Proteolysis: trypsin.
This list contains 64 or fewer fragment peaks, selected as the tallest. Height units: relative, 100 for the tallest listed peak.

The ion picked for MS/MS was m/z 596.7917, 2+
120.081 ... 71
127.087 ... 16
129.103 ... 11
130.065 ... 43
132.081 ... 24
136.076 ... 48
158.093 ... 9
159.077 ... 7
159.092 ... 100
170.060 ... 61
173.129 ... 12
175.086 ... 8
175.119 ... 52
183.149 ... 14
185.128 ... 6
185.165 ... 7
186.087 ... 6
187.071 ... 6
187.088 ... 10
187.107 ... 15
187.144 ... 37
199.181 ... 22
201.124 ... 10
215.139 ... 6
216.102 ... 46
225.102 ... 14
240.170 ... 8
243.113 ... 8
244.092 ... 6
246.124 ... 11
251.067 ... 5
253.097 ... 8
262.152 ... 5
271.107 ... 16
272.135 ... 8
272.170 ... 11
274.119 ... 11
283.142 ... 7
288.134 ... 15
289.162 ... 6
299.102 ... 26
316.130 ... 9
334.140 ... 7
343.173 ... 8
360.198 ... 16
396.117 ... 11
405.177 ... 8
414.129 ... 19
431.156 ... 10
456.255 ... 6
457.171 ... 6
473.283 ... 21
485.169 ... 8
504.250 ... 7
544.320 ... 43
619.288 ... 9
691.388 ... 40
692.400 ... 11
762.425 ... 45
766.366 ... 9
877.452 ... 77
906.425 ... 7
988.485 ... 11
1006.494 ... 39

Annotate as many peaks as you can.
175.119 -> y1 +R, 289.162 -> y2 +N, 360.198 -> y3 +A, 473.283 -> y4 +L, 544.320 -> y5 +A, 691.388 -> y6 +F, 762.425 -> y7 +A, 877.452 -> y8 +D, 1006.494 -> y9 +E, 316.130 -> b2 +WE, 431.156 -> b3 +D, 158.093 -> y1-NH3, 272.135 -> y2-NH3, 343.173 -> y3-NH3, 456.255 -> y4-NH3, 988.485 -> y9-H2O, 288.134 -> a2, 159.077 -> DA-CO internal, 185.128 -> AL internal, 186.087 -> AN internal, 187.071 -> DA internal, 334.140 -> DAF internal, 405.177 -> DAFA internal, 120.081 -> immonium F, 159.092 -> immonium W

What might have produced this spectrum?
  WEDAFALANR, very high